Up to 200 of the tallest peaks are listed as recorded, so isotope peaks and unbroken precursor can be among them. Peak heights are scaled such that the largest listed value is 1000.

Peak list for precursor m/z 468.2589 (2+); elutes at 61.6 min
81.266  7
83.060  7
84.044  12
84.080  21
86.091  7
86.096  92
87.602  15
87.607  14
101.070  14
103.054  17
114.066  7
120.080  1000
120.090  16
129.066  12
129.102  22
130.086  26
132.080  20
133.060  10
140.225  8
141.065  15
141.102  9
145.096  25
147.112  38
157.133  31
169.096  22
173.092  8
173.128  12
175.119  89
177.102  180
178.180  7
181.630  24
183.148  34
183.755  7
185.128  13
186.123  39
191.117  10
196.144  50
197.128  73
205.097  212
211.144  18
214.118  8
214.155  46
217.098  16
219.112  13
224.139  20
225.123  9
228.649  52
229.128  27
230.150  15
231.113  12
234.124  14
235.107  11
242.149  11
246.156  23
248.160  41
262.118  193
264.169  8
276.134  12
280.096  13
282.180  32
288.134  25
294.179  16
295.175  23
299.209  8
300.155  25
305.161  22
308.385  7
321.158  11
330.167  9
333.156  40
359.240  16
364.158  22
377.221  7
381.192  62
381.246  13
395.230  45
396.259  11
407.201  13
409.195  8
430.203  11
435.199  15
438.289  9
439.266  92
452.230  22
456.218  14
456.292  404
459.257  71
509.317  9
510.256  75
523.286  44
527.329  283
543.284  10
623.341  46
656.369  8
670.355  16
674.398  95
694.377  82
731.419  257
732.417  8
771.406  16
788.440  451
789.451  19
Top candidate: FGGFAPIAR, high, 99%
Mods: none
Formula: C45H66N12O10
Monoisotopic mass: 934.5025 Da
Precursor mass error: +0.8 ppm
Intensity explained: 72%
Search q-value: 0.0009
Termini: one end was not made by the enzyme
Order not shown by the fragments: none
Assigned peaks: 120.080: Imm-F, 788.440: y(8), 456.292: y(4), 527.329: y(5), 731.419: y(7), 205.097: b(2), 262.118: b(3), 177.102: a(2), 674.398: y(6), 86.096: Imm-L/I, 439.266: y(4)-NH3, 175.119: y(1), 459.257: p-H2O(2+), 228.649: y(4)(2+), 333.156: internal GGFA, 183.148: internal PI-CO, 282.180: internal API, 157.133: internal IA-CO, 229.128: y(2)-NH3, 246.156: y(2), 169.096: internal AP, 211.144: internal PI, 359.240: y(3), 234.124: a(3), 185.128: internal IA, 219.112: internal FA, 276.134: internal GFA, 191.117: internal FA-CO, 141.102: internal AP-CO, 732.417: y(7) iso1, 264.169: y(5)(2+)

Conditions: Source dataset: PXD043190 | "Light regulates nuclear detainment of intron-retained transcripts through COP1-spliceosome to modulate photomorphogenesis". The sample material stems from Arabidopsis thaliana. Conditions of this sample: genotype: DCS2 overexpression (YFP tag); treatment: immunoprecipitation bait DCS2 (YFP tag). The enzyme used for digestion was trypsin. Instrument and fragmentation method: Orbitrap Fusion, HCD.